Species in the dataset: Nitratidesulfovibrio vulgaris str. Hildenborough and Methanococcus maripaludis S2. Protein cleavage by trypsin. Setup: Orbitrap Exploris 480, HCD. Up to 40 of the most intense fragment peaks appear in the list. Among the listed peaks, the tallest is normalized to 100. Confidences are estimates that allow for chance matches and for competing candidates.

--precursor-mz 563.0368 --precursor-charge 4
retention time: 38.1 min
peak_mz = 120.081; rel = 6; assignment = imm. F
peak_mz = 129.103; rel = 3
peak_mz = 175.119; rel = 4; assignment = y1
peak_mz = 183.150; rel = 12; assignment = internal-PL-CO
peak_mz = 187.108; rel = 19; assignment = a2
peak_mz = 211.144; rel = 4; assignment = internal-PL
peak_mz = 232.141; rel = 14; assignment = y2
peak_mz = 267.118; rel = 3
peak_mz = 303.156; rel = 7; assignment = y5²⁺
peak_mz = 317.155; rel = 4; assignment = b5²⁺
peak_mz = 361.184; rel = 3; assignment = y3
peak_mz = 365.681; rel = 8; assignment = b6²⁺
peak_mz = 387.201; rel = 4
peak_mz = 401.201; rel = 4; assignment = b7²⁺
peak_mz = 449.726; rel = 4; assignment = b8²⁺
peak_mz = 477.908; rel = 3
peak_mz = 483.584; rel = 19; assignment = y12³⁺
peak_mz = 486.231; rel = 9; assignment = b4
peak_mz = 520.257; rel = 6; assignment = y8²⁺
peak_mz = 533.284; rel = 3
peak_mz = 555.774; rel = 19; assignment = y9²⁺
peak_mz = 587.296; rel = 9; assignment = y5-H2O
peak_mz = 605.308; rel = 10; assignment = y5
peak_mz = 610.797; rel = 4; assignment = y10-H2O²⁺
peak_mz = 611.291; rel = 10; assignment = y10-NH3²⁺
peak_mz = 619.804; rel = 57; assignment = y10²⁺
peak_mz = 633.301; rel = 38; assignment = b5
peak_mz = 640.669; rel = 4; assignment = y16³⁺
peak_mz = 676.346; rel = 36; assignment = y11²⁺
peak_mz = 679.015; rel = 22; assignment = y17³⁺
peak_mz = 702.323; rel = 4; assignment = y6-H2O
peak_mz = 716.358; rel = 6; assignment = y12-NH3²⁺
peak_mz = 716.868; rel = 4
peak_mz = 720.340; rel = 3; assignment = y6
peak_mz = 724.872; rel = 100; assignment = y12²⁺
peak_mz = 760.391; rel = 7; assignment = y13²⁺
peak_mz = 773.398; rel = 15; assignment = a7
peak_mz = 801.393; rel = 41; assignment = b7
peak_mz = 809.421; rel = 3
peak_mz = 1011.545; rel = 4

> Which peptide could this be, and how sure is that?
DVDRFPAPLQAYRDMLEGR [firm, 99%]